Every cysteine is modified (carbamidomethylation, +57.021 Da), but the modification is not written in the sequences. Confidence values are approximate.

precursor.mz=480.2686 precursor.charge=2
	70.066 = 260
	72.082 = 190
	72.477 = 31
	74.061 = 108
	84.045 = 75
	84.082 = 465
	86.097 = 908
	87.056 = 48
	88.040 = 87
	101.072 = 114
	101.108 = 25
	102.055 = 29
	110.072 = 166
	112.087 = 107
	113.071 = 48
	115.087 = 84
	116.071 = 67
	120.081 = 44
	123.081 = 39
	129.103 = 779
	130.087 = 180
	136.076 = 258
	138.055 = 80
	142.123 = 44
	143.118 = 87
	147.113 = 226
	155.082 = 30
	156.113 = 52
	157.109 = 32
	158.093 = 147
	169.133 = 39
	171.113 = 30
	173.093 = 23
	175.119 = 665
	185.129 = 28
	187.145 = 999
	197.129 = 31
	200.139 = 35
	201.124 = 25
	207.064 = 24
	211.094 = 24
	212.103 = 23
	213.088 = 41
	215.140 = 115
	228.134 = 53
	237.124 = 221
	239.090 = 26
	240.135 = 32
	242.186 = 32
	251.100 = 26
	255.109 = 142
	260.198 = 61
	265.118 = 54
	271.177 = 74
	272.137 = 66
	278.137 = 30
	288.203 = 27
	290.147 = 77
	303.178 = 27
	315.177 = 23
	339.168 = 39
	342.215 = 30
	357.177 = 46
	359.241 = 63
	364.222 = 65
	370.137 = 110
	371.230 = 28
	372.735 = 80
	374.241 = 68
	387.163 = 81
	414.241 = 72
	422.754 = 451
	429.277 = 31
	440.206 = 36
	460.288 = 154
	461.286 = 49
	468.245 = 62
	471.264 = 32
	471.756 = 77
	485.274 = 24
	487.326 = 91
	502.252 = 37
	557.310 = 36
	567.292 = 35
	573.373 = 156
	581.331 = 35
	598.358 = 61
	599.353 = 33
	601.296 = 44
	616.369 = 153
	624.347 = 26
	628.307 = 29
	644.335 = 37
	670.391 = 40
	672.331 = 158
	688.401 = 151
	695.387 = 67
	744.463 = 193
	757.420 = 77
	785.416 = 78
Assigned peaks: 74.061 -> imm T, 86.097 -> imm L/I, 88.040 -> a1, 112.087 -> imm R-NH3, 157.109 -> y1-H2O, 158.093 -> y1-NH3, 175.119 -> y1, 255.109 -> b2-NH3, 271.177 -> y2-NH3, 272.137 -> b2, 288.203 -> y2, 342.215 -> y3-NH3, 359.241 -> y3, 370.137 -> b3-NH3, 387.163 -> b3, 414.241 -> y7-NH3++, 422.754 -> y7++, 460.288 -> y4, 471.264 -> p-H2O++, 471.756 -> p-NH3++, 573.373 -> y5, 601.296 -> b5, 644.335 -> a6, 670.391 -> y6-H2O, 672.331 -> b6, 688.401 -> y6, 757.420 -> a7, 785.416 -> b7
Call: DRDLTALR
Conf.: 0.99
PTMs: none
Molecular formula: C39H70N14O14
Theoretical neutral mass: 958.5196 Da
Precursor mass error: +3.2 ppm
Cleavages seen: 7 of 7
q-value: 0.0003
Species: Nitrospira moscoviensis
Measured neutral mass: 958.523 Da
Residues whose order the peaks leave open: none

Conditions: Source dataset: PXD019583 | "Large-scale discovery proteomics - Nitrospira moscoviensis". The origin of the sample is Nitrospira moscoviensis. Conditions of this sample: strain: M-1; genome: NZ_CP011801.1; material: cells; medium: NOB mineral salts medium with nitrite; setting: membrane bioreactor, steady state; extract: membrane protein fraction (DDM solubilised). Cleaved with trypsin. MS/MS acquired on Q Exactive.